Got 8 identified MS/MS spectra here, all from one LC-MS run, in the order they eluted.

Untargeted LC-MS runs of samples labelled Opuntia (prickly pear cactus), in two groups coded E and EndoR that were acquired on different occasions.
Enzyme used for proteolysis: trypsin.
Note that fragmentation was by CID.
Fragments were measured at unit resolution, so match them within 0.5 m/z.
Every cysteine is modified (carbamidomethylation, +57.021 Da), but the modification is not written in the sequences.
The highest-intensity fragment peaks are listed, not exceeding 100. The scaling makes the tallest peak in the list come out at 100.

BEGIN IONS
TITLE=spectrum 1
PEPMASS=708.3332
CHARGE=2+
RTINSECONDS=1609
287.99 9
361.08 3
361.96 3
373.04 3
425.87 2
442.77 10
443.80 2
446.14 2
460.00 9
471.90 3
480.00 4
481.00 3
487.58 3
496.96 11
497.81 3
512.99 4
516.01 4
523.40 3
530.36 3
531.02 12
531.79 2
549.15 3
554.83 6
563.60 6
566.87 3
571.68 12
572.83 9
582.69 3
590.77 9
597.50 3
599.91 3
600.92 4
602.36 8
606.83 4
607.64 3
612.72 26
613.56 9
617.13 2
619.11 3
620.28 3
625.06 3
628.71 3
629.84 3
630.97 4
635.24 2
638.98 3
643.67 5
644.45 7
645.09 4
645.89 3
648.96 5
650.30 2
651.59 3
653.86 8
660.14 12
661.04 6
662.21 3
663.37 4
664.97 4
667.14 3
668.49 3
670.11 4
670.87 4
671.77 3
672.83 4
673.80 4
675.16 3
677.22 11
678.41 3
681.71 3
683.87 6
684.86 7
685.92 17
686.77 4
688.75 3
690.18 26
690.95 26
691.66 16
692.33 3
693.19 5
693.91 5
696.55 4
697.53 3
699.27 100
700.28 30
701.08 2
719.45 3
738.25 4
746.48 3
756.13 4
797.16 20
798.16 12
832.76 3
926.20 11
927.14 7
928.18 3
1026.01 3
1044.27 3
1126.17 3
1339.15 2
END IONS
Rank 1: ECTVEHSIVGER
Chance of being right: 99%
Modifications: only the fixed ones; Elemental formula: C57H94N18O22S; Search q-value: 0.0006; Observed mass: 1414.652 Da
Matched peaks:
  361.08 y3
  373.04 b3-H2O
  460.00 y4
  471.90 b4-H2O
  619.11 b5
  660.14 y6
  661.04 y6 M+1
  699.27 precursor-H2O^2+
  756.13 b6
  797.16 y7
  798.16 y7 M+1
  926.20 y8
  927.14 y8 M+1

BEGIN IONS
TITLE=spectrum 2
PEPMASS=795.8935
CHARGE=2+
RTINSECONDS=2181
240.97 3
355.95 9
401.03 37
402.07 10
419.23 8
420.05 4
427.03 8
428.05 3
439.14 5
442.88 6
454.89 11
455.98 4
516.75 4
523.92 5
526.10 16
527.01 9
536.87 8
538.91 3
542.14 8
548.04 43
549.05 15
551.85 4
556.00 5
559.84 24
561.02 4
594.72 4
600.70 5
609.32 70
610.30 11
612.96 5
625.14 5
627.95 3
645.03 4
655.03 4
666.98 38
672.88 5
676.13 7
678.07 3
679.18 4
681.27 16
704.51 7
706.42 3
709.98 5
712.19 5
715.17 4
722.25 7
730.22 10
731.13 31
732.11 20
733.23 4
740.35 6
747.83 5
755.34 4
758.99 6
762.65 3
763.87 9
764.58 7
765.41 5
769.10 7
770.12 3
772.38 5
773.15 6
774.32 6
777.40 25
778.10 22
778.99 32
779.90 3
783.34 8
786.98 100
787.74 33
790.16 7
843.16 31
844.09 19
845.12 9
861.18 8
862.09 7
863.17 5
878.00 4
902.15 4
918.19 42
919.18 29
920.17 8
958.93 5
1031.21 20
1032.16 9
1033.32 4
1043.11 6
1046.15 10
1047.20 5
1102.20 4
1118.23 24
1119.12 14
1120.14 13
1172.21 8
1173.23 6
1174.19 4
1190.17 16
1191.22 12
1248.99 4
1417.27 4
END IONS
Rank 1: EEDVSLGANKFPER
Chance of being right: 99%
Modifications: none; Elemental formula: C68H107N19O25; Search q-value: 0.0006; Observed mass: 1589.772 Da
Matched peaks:
  355.95 b3-H2O
  401.03 y3
  402.07 y3 M+1
  454.89 b4-H2O
  455.98 b4-H2O M+1
  548.04 y4
  549.05 y4 M+1
  559.84 b5
  561.02 b5 M+1
  609.32 y11^2+
  645.03 a6
  655.03 b6-H2O
  666.98 y12^2+
  672.88 b6
  676.13 y5
  730.22 b7
  731.13 y13^2+
  786.98 precursor-H2O^2+
  790.16 y6
  861.18 y7
  918.19 y8
  919.18 y8 M+1
  1031.21 y9
  1032.16 y9 M+1
  1043.11 b10
  1118.23 y10
  1119.12 y10 M+1
  1172.21 b11-H2O
  1190.17 b11
  1191.22 b11 M+1

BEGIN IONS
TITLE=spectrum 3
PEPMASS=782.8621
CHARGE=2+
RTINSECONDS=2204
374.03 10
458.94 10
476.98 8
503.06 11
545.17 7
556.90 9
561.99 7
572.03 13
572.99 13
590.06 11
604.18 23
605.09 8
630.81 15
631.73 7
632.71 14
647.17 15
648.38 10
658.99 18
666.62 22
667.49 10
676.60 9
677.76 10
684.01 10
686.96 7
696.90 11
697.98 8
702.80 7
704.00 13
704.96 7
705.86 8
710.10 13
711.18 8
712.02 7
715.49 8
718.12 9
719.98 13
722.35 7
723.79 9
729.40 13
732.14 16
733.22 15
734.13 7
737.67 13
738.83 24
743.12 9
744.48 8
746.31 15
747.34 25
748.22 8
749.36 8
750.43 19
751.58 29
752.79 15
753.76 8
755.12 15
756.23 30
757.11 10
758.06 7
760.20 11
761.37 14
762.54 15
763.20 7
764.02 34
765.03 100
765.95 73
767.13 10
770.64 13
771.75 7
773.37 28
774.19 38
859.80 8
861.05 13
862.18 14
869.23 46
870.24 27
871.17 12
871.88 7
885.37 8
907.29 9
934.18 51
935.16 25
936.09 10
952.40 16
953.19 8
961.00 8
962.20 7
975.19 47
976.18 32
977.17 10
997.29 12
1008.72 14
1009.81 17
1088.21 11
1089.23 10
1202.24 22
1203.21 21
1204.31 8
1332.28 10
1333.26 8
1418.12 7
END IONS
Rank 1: TMDEINEQTENLK
Chance of being right: 90%
Modifications: none; Elemental formula: C63H105N17O27S; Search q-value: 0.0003; Observed mass: 1563.710 Da
Matched peaks:
  374.03 y3
  458.94 b4-H2O
  476.98 b4
  503.06 y4
  561.99 a5
  572.03 b5-H2O
  590.06 b5
  604.18 y5
  605.09 y5 M+1
  666.62 y11^2+
  686.96 b6-NH3
  704.00 b6
  704.96 b6 M+1
  732.14 y6
  975.19 y8
  976.18 y8 M+1
  1088.21 y9
  1332.28 y11
  1333.26 y11 M+1

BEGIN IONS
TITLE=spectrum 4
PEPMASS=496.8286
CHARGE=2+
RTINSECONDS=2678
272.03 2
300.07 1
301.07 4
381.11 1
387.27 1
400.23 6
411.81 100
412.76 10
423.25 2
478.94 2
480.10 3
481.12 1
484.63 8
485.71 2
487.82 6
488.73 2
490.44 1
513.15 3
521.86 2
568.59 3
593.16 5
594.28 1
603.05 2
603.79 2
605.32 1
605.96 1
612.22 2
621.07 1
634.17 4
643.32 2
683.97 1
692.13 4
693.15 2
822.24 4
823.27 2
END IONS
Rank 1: VAPIVIVPGK
Chance of being right: 99%
Modifications: none; Elemental formula: C48H85N11O11; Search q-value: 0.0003; Observed mass: 991.643 Da
Matched peaks:
  301.07 y3
  400.23 y4
  411.81 y8^2+
  480.10 b5
  481.12 b5 M+1
  487.82 precursor-H2O^2+
  513.15 y5
  593.16 b6
  612.22 y6
  692.13 b7
  822.24 y8
  823.27 y8 M+1

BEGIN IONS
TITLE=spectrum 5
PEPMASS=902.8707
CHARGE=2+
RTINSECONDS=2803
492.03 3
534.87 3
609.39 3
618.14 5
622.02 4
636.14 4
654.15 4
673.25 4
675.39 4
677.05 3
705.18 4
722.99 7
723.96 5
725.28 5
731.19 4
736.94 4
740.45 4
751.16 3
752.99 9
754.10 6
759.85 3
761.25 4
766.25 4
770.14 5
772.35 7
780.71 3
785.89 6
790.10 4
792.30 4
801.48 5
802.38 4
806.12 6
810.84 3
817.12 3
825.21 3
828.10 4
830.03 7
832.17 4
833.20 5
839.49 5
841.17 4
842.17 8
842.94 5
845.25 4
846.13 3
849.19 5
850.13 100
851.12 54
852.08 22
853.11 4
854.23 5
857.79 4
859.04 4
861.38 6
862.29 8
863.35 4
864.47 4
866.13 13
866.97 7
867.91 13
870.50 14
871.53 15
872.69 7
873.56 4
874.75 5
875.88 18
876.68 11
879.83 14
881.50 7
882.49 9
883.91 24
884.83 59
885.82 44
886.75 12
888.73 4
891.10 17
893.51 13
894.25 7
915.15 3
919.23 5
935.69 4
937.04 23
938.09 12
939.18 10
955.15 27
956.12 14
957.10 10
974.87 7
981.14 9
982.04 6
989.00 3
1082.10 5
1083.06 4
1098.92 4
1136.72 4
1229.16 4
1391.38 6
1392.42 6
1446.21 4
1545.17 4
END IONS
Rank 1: LFEDAM[+15.9949]TMPGGM[+15.9949]GEMR
Chance of being right: 85%
Alternatives: LFEDAM[+15.9949]TMPGGMGEM[+15.9949]R [10%]
These differ only in where the modification sits.
Modifications: oxidation on M6 and oxidation on M12; Elemental formula: C73H117N19O26S4; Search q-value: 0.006; Observed mass: 1803.727 Da
Matched peaks for the leading candidate:
  492.03 y4
  622.02 y5-NH3
  705.18 b6-H2O
  722.99 b6
  752.99 y7
  806.12 b7-H2O
  832.17 y8-H2O
  833.20 y8-NH3
  850.13 y8
  851.12 y8 M+1
  893.51 precursor-H2O^2+
  937.04 b8-H2O
  938.09 b8-H2O M+1
  955.15 b8
  956.12 b8 M+1
  981.14 y9
  982.04 y9 M+1

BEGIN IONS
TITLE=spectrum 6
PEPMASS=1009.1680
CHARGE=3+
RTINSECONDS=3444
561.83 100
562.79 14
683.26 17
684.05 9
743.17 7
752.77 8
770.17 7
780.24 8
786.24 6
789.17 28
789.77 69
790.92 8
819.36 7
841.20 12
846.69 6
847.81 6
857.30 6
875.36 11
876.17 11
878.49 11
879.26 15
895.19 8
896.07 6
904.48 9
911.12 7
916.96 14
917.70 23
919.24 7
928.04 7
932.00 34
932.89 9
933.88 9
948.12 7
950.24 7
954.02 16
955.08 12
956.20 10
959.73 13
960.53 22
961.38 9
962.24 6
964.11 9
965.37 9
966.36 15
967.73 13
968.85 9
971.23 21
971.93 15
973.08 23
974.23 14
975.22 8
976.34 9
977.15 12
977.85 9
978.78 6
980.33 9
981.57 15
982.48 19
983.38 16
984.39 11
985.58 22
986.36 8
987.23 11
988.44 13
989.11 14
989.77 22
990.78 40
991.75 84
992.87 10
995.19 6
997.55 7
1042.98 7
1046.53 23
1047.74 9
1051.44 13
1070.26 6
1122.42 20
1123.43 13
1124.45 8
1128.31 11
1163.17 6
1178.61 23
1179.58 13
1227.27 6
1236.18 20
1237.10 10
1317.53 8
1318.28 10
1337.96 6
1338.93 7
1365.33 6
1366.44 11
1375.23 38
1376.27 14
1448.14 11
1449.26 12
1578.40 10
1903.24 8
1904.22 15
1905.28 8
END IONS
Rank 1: IYDYDTYNDLGDPDKDPALARPVLGTK
Chance of being right: 99%
Modifications: none; Elemental formula: C135H205N33O46; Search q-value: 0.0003; Observed mass: 3024.482 Da
Matched peaks:
  561.83 y11^2+
  786.24 y22^3+
  789.77 y15^2+
  875.36 y17^2+
  895.19 b15^2+
  932.00 y18^2+
  989.77 y19^2+
  991.75 b17-H2O^2+
  1046.53 y20^2+
  1128.31 y21^2+ or b20^2+
  1178.61 y22^2+
  1227.27 y23-H2O^2+
  1236.18 y23^2+
  1317.53 y24^2+
  1375.23 y25^2+

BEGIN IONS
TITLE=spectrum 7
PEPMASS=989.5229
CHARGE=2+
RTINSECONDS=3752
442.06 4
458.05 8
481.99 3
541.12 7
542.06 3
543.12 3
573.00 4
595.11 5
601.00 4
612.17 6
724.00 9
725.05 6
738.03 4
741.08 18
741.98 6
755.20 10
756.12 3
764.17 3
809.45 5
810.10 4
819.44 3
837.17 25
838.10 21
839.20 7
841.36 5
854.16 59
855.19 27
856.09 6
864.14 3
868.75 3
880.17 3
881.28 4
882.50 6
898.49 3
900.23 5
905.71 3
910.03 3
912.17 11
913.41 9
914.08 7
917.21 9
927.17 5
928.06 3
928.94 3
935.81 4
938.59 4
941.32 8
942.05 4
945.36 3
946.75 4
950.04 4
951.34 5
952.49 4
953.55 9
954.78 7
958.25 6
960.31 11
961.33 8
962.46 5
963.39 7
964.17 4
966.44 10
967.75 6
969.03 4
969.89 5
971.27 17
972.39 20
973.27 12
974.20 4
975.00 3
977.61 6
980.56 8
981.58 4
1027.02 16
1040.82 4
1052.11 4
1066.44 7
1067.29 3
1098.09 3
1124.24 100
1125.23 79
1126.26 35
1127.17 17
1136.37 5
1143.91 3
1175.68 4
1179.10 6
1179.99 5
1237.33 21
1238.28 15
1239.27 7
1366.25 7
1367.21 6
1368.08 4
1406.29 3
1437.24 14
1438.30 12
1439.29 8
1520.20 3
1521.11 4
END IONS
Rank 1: VVENVAELPDPELDPTIK
Chance of being right: 95%
Modifications: none; Elemental formula: C88H144N20O31; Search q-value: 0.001; Observed mass: 1977.031 Da
Matched peaks:
  442.06 b4
  458.05 y4
  541.12 b5
  542.06 b5 M+1
  573.00 y5
  595.11 b6-NH3
  612.17 b6
  724.00 b7-NH3
  741.08 b7
  741.98 b7 M+1
  837.17 b8-NH3
  854.16 b8
  855.19 b8 M+1
  912.17 y8
  951.34 b9
  952.49 b9 M+1
  1124.24 y10
  1125.23 y10 M+1
  1237.33 y11
  1238.28 y11 M+1

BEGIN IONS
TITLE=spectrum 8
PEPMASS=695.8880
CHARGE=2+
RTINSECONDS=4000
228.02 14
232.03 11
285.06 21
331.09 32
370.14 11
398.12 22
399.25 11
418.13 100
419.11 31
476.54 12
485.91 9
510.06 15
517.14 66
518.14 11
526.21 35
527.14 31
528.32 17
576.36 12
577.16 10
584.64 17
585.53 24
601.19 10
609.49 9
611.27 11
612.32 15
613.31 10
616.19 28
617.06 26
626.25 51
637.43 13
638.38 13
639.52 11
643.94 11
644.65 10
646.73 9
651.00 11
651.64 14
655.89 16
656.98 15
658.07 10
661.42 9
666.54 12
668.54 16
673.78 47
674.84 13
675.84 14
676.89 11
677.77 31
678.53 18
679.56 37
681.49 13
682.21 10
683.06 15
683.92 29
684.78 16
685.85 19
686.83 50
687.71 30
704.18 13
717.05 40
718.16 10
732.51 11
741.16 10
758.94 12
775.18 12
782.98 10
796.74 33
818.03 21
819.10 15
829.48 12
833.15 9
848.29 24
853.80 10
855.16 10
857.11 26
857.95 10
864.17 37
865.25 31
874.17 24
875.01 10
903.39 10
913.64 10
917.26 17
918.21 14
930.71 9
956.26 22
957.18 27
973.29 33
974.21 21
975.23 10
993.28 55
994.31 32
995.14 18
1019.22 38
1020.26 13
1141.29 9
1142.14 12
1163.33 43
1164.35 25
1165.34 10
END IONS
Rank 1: NLGLEFTVVSVGR
Chance of being right: 99%
Modifications: none; Elemental formula: C62H103N17O19; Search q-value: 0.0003; Observed mass: 1389.761 Da
Matched peaks:
  228.02 b2
  232.03 y2
  285.06 b3
  331.09 y3
  370.14 a4
  398.12 b4
  418.13 y4
  419.11 y4 M+1
  510.06 b5-NH3
  517.14 y5
  518.14 y5 M+1
  616.19 y6
  686.83 precursor-H2O^2+
  717.05 y7
  718.16 y7 M+1
  775.18 b7
  864.17 y8
  874.17 b8
  875.01 b8 M+1
  956.26 b9-NH3
  973.29 b9
  974.21 b9 M+1
  993.28 y9
  994.31 y9 M+1
  1163.33 y11
  1164.35 y11 M+1